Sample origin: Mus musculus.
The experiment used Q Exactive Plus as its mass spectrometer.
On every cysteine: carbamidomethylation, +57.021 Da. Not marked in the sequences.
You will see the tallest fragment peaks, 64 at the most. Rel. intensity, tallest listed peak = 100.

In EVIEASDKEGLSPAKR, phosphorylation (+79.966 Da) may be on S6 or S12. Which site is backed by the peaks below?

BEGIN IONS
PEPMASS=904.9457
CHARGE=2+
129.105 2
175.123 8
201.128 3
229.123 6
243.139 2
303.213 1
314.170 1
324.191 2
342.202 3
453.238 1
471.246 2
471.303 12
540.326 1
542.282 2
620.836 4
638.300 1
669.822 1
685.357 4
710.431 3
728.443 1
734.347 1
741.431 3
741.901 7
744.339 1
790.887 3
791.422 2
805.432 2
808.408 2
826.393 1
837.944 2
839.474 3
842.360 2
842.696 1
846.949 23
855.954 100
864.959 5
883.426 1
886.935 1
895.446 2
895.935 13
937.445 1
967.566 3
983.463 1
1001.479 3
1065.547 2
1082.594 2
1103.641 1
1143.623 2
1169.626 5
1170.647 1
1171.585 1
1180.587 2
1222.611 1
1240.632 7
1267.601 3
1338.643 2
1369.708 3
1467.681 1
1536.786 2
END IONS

The observation of y7 at 808.408, b9 at 1001.479 and y9 at 1065.547 is consistent with S12 and inconsistent with S6. With the modification at S12, the peptide reads EVIEASDKEGLS[Phospho]PAKR.

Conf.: 99%
Marked peaks: b2 229.123, int. IE 243.139, y2 303.213, int. IEA 314.170, b3-H2O 324.191, b3 342.202, b4-H2O 453.238, b4 471.246, y4 471.303, y5-H3PO4 540.326, b5 542.282, y12-H3PO4 2+ 620.836, y5 638.300, y13-H3PO4 2+ 685.357, y7-H3PO4 710.431, y13 2+ 734.347, y14-H3PO4 2+ 741.901, b7 744.339, y14 2+ 790.887, y15-H3PO4 2+ 791.422, y7 808.408, y8-H3PO4 839.474, precursor-H3PO4 2+ 855.954, precursor-H2O 2+ 895.935, y8 937.445, y9-H3PO4 967.566, b9-H2O 983.463, b9 1001.479, y9 1065.547, y10-H3PO4 1082.594, y11-H3PO4 1169.626, y11-H3PO4 M+1 1170.647, b11 1171.585, y10 1180.587, y11 1267.601, y12 1338.643, y13-H3PO4 1369.708, y13 1467.681, b15-H3PO4 1536.786